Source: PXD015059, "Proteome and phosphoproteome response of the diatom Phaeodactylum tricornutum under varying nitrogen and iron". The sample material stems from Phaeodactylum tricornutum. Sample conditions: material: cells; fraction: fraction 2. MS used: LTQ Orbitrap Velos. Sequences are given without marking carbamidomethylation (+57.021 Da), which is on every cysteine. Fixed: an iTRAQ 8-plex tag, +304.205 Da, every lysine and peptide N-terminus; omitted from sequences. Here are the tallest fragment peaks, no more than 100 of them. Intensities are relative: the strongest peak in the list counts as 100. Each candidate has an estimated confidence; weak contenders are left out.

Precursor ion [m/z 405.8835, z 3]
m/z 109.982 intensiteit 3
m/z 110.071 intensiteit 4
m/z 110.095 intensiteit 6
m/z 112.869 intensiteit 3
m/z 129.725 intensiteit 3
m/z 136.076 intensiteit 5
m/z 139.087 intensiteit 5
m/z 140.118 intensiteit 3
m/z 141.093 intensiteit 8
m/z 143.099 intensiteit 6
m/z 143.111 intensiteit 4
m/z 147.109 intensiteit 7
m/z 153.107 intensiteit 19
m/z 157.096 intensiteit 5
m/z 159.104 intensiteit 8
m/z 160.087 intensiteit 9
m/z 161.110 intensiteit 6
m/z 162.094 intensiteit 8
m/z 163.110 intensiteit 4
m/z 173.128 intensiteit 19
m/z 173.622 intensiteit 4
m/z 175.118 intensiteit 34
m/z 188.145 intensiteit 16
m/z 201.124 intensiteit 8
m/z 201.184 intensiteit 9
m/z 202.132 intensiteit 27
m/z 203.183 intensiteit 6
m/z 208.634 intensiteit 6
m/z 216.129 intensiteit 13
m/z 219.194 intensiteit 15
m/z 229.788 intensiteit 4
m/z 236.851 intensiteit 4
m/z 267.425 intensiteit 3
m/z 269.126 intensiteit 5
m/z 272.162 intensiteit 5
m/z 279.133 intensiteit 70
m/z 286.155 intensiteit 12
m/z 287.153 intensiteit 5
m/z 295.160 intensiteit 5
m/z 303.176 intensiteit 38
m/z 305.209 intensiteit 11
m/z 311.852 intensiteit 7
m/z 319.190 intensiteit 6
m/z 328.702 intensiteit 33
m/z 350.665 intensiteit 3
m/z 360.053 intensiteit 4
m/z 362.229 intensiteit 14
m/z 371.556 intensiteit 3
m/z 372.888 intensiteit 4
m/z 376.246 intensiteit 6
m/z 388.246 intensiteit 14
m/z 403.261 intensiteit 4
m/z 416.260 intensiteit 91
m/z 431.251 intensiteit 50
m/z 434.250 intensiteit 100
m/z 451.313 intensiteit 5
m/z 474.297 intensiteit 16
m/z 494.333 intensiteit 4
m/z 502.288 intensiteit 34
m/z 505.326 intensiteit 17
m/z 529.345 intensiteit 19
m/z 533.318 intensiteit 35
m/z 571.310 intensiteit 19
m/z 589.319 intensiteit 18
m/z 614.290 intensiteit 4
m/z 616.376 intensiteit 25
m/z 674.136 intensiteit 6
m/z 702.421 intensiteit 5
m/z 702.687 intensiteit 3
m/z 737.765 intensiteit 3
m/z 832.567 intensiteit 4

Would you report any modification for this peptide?
Yes, modified as follows: phosphorylation on S1.

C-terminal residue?
Residue: arginine (R).

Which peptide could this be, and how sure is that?
S[Phospho]GASLLQR (confidence 0.99)

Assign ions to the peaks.
175.118	y1
208.634	y3++
272.162	int(ASL)
303.176	y2
305.209	intact tag
416.260	y3
431.251	b2-H3PO4
502.288	b3-H3PO4
529.345	y4
589.319	b4-H3PO4
616.376	y5